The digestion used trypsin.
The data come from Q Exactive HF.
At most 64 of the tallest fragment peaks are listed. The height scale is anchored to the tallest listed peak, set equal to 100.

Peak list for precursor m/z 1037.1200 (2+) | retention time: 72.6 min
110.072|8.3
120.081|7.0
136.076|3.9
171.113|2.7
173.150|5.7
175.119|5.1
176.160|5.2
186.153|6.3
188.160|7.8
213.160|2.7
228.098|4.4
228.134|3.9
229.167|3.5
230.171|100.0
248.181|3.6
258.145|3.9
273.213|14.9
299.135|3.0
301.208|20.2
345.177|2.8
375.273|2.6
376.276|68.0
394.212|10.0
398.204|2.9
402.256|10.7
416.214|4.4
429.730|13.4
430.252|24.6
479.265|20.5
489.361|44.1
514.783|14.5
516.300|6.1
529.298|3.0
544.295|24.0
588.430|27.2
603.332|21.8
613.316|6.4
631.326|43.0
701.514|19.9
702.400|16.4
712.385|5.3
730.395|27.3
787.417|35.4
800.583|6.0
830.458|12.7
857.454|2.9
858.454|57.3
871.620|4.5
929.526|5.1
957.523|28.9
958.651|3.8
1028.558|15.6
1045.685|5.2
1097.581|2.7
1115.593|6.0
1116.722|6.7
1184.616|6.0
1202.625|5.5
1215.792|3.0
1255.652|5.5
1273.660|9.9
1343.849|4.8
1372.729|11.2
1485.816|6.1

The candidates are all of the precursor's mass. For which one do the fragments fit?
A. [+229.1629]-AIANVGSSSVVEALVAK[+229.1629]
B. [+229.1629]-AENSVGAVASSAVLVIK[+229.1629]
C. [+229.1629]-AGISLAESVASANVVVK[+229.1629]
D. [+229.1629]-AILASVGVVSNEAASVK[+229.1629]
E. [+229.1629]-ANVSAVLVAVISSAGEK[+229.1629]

Chosen: B ([+229.1629]-AENSVGAVASSAVLVIK[+229.1629]). Ion matches (b and y): 3 for A, 25 for B, 2 for C, 2 for D and 2 for E.

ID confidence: very strong, 99%
Fragment ions: 376.276 y1; 489.361 y2; 588.430 y3; 701.514 y4; 800.583 y5; 871.620 y6; 958.651 y7; 1045.685 y8; 1116.722 y9; 1215.792 y10; 1343.849 y12; 301.208 b1; 430.252 b2; 544.295 b3; 631.326 b4; 730.395 b5; 787.417 b6; 858.454 b7; 957.523 b8; 1028.558 b9; 1115.593 b10; 1202.625 b11; 1273.660 b12; 1372.729 b13; 1485.816 b14; 613.316 b4-H2O; 712.385 b5-H2O; 1097.581 b10-H2O; 1184.616 b11-H2O; 1255.652 b12-H2O; 273.213 a1; 402.256 a2; 516.300 a3; 603.332 a4; 702.400 a5; 830.458 a7; 929.526 a8; 171.113 int(AV); 213.160 int(VL); 228.134 int(VGA); 258.145 int(VAS); 345.177 int(VASS); 230.171 intact tag